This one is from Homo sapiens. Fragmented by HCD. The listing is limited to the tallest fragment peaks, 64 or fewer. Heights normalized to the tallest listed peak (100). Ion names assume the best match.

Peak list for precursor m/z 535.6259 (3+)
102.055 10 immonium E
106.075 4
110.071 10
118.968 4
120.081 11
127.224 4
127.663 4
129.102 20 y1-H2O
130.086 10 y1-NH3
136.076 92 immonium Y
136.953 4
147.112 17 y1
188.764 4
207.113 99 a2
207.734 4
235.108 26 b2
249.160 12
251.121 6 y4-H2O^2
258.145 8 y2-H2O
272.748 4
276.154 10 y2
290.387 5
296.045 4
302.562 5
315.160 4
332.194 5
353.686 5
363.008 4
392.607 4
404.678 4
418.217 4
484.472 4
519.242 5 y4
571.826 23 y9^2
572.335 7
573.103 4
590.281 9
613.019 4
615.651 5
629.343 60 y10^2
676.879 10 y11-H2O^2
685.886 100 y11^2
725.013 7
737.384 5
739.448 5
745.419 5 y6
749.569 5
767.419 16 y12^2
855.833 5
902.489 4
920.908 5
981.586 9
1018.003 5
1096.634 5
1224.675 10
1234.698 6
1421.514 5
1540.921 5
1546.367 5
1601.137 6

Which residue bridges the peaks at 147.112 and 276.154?
A residue mass of 129.043, that of glutamate (E), matches the observed gap of 129.042.

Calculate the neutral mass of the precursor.
Evaluating 3 × (m/z − 1.00728) gives 1603.856 Da.

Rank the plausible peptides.
AYLDLQRILENEK
Assignment confidence: 99%